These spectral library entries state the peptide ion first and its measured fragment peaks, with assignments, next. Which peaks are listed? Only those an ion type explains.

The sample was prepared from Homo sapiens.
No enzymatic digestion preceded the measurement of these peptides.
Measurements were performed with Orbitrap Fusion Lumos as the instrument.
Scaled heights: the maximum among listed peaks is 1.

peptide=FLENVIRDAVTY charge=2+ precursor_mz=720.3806
mz[1157.635]=1.000 "b10"
mz[1058.566]=0.584 "b9"
mz[1179.604]=0.544 "y10"
mz[283.130]=0.429 "y2"
mz[1129.639]=0.338 "a10"
mz[233.166]=0.293 "a2"
mz[1050.561]=0.290 "y9"
mz[120.081]=0.269 "immonium F"
mz[987.529]=0.261 "b8"
mz[837.450]=0.250 "y7"
mz[182.082]=0.192 "y1"
mz[261.161]=0.183 "b2"
mz[1030.573]=0.174 "a9"
mz[1258.683]=0.156 "b11"
mz[724.365]=0.125 "y6"
mz[136.076]=0.124 "immonium Y"
mz[936.518]=0.116 "y8"
mz[1140.609]=0.075 "b10-NH3"
mz[1240.672]=0.065 "b11-H2O"
mz[603.316]=0.050 "b5"
mz[201.124]=0.043 "int VT"
mz[390.204]=0.040 "b3"
mz[1162.588]=0.039 "y10-NH3"
mz[173.129]=0.037 "int VT-CO"
mz[1161.598]=0.034 "y10-H2O"
mz[265.119]=0.033 "y2-H2O"
Match probability: 0.99

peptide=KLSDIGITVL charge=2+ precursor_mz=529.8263
mz[810.475]=1.000 "b8-H2O"
mz[828.485]=0.785 "b8"
mz[727.437]=0.373 "b7"
mz[927.554]=0.305 "b9"
mz[614.353]=0.225 "b6"
mz[132.102]=0.173 "y1"
mz[231.171]=0.141 "y2"
mz[909.543]=0.135 "b9-H2O"
mz[201.124]=0.103 "int LS"
mz[557.331]=0.082 "b5"
mz[173.129]=0.073 "int LS-CO"
mz[800.491]=0.057 "a8"
mz[899.560]=0.036 "a9"
mz[699.442]=0.034 "a7"
mz[444.247]=0.029 "b4"
mz[332.219]=0.025 "y3"
mz[730.437]=0.020 "y7"
mz[596.343]=0.017 "b6-H2O"
mz[242.187]=0.016 "b2"
Match probability: 0.99

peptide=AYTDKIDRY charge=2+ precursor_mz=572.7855
mz[1144.568]=1.000 "p"
mz[910.466]=0.539 "y7"
mz[182.082]=0.184 "y1"
mz[809.419]=0.165 "y6"
mz[136.076]=0.151 "immonium Y"
mz[1073.530]=0.142 "y8"
mz[207.114]=0.134 "a2"
mz[694.391]=0.134 "y5"
mz[566.296]=0.094 "y4"
mz[235.109]=0.061 "b2"
mz[807.385]=0.050 "b7"
mz[963.492]=0.042 "b8"
mz[453.211]=0.034 "y3"
Match probability: 0.99